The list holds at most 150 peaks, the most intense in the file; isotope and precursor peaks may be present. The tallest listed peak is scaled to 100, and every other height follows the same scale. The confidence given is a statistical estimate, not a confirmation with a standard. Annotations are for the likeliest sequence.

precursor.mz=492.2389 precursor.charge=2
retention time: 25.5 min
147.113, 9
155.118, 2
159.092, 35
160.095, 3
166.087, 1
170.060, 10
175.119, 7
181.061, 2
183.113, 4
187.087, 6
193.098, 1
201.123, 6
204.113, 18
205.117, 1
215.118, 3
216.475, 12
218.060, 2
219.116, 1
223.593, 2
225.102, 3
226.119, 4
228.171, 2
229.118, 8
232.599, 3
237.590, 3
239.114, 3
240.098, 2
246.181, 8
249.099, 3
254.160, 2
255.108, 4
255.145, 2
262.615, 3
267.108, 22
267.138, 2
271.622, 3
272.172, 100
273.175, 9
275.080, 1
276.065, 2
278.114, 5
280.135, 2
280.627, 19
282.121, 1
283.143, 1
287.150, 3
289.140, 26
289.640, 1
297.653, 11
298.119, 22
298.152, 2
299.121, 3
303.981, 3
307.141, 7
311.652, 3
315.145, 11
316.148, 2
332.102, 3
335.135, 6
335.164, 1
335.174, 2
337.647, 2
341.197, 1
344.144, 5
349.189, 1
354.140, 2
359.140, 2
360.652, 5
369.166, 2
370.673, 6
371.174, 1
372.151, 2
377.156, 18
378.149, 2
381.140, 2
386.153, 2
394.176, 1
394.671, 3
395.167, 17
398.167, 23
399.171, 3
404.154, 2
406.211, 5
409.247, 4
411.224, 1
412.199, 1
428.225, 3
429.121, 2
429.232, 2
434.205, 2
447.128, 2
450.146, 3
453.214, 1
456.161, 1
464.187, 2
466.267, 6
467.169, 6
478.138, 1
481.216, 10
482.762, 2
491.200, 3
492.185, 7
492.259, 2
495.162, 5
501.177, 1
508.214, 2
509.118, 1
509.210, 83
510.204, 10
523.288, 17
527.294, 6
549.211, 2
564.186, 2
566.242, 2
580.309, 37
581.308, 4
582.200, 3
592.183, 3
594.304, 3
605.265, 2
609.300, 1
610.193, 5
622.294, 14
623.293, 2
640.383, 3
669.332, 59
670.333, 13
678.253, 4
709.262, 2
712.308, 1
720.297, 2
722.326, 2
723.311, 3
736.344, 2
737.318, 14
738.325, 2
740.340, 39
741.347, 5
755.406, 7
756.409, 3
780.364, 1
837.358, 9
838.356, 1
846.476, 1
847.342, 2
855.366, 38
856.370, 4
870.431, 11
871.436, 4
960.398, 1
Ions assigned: imm. W 159.092 | imm. W M+1 160.095 | y1 175.119 | y2-H2O 254.160 | y2-NH3 255.145 | y2 272.172 | y2 M+1 273.175 | a2 287.150 | b2-NH3 298.119 | b2-NH3 M+1 299.121 | b2 315.145 | b2 M+1 316.148 | b3-NH3 395.167 | PQGD internal 398.167 | PQGD internal M+1 399.171 | b3 412.199 | y6 669.332 | y6 M+1 670.333 | b6 712.308 | y7-NH3 780.364
Shortlist:
* WQPQGDPR (very likely, 85%)
Chemical formula: C43H62N14O13; Calculated monoisotopic mass: 982.4621 Da; Precursor error: +1.2 ppm; Bond coverage: 4 of 7; Source protein: Secretogranin-1 (CHGB, P23389); Position in protein: 454-461; Neutral mass: 982.463 Da
Probably mixed in: IDDIVSGHK, charge 2, m/z 492.26; its peaks: y1 147.113 | b2 229.118 | b3 344.144 | y4 428.225 | y5 527.294 | y7 755.406 | y8 870.431

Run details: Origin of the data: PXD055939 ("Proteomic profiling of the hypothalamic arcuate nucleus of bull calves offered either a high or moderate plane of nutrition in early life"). The material is from Bos taurus. Experimental condition: material: hypothalamic arcuate nucleus. Digestion: trypsin. Spectra were acquired by HCD fragmentation; the instrument was Q Exactive HF.